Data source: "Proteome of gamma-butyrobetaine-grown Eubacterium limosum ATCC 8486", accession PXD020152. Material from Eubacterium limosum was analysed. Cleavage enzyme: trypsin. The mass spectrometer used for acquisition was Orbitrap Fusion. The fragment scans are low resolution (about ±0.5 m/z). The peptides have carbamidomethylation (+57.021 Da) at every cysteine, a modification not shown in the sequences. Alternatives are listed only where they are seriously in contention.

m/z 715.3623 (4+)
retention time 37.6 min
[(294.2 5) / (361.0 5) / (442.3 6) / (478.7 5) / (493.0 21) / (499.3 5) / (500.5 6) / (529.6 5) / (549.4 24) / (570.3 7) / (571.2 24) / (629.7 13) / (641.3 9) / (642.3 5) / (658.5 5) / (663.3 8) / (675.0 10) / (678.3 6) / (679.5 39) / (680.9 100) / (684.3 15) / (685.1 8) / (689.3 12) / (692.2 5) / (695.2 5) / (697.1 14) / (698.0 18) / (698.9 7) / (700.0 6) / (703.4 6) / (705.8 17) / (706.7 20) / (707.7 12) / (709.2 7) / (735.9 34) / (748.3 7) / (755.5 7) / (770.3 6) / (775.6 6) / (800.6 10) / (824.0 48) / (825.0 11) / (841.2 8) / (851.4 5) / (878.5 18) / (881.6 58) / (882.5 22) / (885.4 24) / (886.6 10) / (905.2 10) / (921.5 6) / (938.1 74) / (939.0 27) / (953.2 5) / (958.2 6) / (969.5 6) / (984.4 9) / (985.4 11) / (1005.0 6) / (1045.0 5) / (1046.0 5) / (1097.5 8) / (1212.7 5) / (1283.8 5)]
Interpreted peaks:
- 938.1: y17^2
- 881.6: y16^2
- 824.0: y15^2
- 549.4: b11^2
- 885.4: b9
- 493.0: b10^2
- 886.6: b9 13C
- 984.4: b10
- 641.3: b7
- 1097.5: b11
- 570.3: b6
- 1005.0: b20^2
- 921.5: y8
- 775.6: y14^2
- 969.5: b19^2
- 703.4: y6-H2O
- 1045.0: y19^2
- 294.2: y2
- 1212.7: b12
- 499.3: b5
Candidate: ITGQVAAEDVIDPETGEVLAEEGQIFK - probable, 90%
Modified residues: none; Monoisotopic mass: 2857.4233 Da; Error: -1.1 ppm; Bonds covered: 12 of 26; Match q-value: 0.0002; Protein match: DNA-directed RNA polymerase subunit beta (rpoB, A0AAC9W5P9); Precursor neutral mass: 2857.420 Da; Residues whose order the peaks leave open: I1-V5, E14-L19, E21-I25, F26-K27